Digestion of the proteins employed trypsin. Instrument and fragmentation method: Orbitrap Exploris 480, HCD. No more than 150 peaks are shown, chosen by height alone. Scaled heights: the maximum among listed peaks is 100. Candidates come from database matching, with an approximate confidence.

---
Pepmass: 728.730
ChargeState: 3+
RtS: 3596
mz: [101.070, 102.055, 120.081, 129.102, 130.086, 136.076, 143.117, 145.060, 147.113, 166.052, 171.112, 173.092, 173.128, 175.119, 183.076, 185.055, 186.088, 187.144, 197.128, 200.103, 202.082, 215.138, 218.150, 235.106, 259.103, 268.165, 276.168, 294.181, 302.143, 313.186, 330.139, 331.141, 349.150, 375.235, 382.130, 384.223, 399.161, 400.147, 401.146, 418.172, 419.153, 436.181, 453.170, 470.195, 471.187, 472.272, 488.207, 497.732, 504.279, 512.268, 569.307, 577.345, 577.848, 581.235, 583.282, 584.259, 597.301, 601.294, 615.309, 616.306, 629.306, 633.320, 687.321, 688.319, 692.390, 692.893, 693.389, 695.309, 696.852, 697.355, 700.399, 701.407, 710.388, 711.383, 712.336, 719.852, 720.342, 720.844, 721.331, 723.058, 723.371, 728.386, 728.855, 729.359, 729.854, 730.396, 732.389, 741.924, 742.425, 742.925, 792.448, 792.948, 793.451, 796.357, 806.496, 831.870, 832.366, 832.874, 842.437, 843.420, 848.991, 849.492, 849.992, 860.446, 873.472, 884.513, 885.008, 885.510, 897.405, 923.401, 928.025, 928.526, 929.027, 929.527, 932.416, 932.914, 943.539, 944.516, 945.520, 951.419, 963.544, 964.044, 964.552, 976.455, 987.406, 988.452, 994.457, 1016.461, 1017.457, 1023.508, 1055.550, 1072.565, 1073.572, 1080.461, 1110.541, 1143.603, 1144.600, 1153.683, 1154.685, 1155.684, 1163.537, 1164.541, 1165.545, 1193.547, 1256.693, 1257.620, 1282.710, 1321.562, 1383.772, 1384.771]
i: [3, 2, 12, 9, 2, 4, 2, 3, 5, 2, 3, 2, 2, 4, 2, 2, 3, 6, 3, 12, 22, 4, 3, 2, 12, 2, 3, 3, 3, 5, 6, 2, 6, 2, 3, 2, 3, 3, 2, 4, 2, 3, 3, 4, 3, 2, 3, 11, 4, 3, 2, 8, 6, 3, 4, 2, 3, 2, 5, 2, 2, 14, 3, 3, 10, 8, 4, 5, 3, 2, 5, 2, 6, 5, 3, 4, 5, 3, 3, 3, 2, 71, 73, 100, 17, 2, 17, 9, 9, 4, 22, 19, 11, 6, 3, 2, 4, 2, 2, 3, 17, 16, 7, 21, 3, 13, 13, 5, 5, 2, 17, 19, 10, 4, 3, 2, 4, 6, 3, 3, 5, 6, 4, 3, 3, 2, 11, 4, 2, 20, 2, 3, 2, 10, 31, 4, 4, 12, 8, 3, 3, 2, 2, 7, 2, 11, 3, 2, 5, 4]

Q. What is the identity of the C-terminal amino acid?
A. That is lysine (K).

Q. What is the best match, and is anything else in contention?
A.
#1 SGNASALTVTEPIHYQLVRK (99%)

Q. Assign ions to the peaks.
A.
* 147.113 = y1
* 943.539 = y7
* 472.272 = y7++
* 1153.683 = y9
* 577.345 = y9++
* 1383.772 = y11
* 692.390 = y11++
* 741.924 = y12++
* 792.448 = y13++
* 848.991 = y14++
* 884.513 = y15++
* 928.025 = y16++
* 963.544 = y17++
* 145.060 = b2
* 259.103 = b3
* 330.139 = b4
* 488.207 = b6
* 601.294 = b7
* 129.102 = y1-H2O
* 130.086 = y1-NH3
* 399.161 = b5-H2O
* 400.147 = b5-NH3
* 470.195 = b6-H2O
* 471.187 = b6-NH3
* 583.282 = b7-H2O
* 1110.541 = b12-H2O
* 302.143 = a4
* 723.058 = precursor-NH3+++
* 504.279 = internal-YQLV
* 101.070 = imm(Q)
* 102.055 = imm(E)
* 136.076 = imm(Y)
* 331.141 = b4 M+1
* 577.848 = y9++ M+1
* 692.893 = y11++ M+1
* 693.389 = y11++ M+2
* 742.425 = y12++ M+1
* 742.925 = y12++ M+2
* 792.948 = y13++ M+1
* 793.451 = y13++ M+2
* 849.492 = y14++ M+1
* 849.992 = y14++ M+2
* 885.008 = y15++ M+1
* 885.510 = y15++ M+2
* 928.526 = y16++ M+1
* 929.027 = y16++ M+2
* 929.527 = y16++ M+3
* 964.044 = y17++ M+1
* 964.552 = y17++ M+2
* 1154.685 = y9 M+1
* 1155.684 = y9 M+2
* 1384.771 = y11 M+1
Probable co-eluting peptide: LASTHYYDELPTTGNEYGR, charge 3, m/z 729.67; its peaks: y1 175.119, y6 695.309, y7 796.357, y8 897.405, b8 951.419, y9 994.457, b9 1080.461, b10 1193.547